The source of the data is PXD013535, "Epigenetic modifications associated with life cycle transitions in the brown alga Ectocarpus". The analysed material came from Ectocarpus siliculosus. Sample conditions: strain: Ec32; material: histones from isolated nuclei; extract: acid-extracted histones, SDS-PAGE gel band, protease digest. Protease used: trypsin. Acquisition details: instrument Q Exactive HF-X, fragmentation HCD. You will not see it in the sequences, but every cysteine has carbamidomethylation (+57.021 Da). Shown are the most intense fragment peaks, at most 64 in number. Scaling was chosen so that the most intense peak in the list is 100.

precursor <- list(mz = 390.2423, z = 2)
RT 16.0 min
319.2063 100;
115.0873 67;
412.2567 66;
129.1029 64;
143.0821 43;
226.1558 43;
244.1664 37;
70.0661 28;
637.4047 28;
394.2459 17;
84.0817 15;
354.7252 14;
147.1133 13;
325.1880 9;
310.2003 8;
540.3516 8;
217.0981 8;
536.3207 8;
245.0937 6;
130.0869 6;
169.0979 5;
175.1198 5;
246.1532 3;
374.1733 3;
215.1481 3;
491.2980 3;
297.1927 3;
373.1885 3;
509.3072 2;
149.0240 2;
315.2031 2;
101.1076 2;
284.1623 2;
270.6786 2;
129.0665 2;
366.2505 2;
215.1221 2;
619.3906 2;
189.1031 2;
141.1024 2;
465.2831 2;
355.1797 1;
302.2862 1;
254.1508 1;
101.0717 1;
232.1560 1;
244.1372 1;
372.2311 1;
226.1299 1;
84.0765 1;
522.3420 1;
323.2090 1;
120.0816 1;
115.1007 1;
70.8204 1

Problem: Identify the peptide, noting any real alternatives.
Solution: AAPKPAPK
Certainty: 99%
Other candidates: none found

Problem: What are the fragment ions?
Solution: 319.2063 [y6²⁺], 115.0873 [a2], 412.2567 [y4], 129.1029 [y1-H2O], 143.0821 [b2], 226.1558 [y2-H2O], 244.1664 [y2], 70.0661 [imm(P)], 637.4047 [y6], 394.2459 [y4-H2O], 84.0817 [imm(K-NH3)], 354.7252 [y7²⁺], 147.1133 [y1], 540.3516 [y5], 536.3207 [b6], 130.0869 [y1-NH3], 169.0979 [int(AP)], 491.2980 [int(PKPAP)], 297.1927 [y3-H2O], 315.2031 [y3], 101.1076 [imm(K)], 270.6786 [y5²⁺], 141.1024 [int(AP-CO)], 465.2831 [b5], 323.2090 [int(PKP)]

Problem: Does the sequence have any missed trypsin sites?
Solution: No.

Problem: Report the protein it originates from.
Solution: Uncharacterized protein (Esi_0012_0107, D8LDI8), residues 266 to 273.